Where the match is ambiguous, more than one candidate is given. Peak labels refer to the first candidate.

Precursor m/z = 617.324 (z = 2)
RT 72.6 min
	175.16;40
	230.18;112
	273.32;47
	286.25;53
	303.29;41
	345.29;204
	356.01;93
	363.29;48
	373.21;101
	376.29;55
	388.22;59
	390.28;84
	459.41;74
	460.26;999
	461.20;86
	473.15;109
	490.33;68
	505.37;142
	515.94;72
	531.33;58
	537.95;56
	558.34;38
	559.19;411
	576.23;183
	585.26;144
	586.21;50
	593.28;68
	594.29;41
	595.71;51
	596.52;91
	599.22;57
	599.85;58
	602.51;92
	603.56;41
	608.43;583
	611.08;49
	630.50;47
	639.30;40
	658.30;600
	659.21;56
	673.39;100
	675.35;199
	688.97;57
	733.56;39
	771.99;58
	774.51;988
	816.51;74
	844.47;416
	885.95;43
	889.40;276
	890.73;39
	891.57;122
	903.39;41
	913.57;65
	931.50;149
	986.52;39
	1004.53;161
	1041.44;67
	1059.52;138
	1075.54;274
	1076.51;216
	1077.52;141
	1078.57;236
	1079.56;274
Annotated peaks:
y1+: 175.16
y2+: 303.29
b1+: 345.29
y3-NH3+: 373.21
y3+: 390.28
b2+: 460.26
b2+ isotope: 461.20
a3+: 531.33
y4-H2O+: 558.34
b3+: 559.19
y4+: 576.23
prec-H2O++: 608.43
b4+: 658.30
b4+ isotope: 659.21
y5+: 675.35
y6+: 774.51
a5+: 816.51
b5+: 844.47
y7+: 889.40
b6-H2O+: 913.57
b6+: 931.50
b7-H2O+: 1041.44
b7+: 1059.52
Hits:
1) [TMT6plex]-DDVVWSQR (prob. 99%)
Modified residues: a TMT 6/10/11-plex tag on the N-terminus
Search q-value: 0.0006
From protein: Transmembrane 9 superfamily member (PAPYR_9107, A0ABQ8U9B9)
Residues whose order the peaks leave open: none

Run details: The sample was obtained from Paratrimastix pyriformis. Conditions of this sample: material: cells; tmt channels: differential centrifugation subcellular fractions (LOPIT). Cleaved with trypsin. Run on Orbitrap Fusion, fragmented with CID. Low-resolution MS/MS; allow 0.5 m/z on fragment masses.